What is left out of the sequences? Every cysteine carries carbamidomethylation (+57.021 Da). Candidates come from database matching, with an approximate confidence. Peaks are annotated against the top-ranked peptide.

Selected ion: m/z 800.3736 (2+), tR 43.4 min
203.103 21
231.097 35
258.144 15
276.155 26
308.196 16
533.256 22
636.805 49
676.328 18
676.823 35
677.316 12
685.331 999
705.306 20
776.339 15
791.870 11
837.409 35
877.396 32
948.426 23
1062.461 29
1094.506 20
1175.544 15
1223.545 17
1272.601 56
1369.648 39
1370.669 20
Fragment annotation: 685.33 = y13^2, 1272.60 = y12, 636.81 = y12^2, 1369.65 = y13, 676.82 = y13-NH3^2, 231.10 = b2, 877.40 = y8, 1062.46 = y10, 276.16 = y2, 948.43 = y9, 533.26 = y4, 203.10 = a2, 705.31 = y6, 676.33 = y13-H2O^2, 308.20 = int(PPL), 258.14 = y2-H2O, 776.34 = y7, 1175.54 = y11, 791.87 = precursor-NH3^2
Matches: {"TEPPLNATAGDQEEK": "99%"}
Modified residues: none
Formula: C66H106N18O28
Theoretical neutral mass: 1598.7424 Da
Precursor mass error: -6.1 ppm
Intensity explained: 93%
Backbone bonds with an ion: 10 of 14
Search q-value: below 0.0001
Measured neutral mass: 1598.733 Da
Order not shown by the fragments: T1-E2, G10-D11, Q12-E13, E14-K15

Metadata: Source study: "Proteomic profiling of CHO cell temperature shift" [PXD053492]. Sample: Cricetulus griseus. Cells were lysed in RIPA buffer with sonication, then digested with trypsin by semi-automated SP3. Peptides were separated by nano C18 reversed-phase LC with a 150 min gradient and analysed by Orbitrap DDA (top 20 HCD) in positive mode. Experimental condition: strain: CHO-K1 (monoclonal antibody producing); material: cells; medium: SFM-II; treatment: temperature shift to 31 °C. Digestion: trypsin. Acquisition: HCD on Orbitrap Eclipse.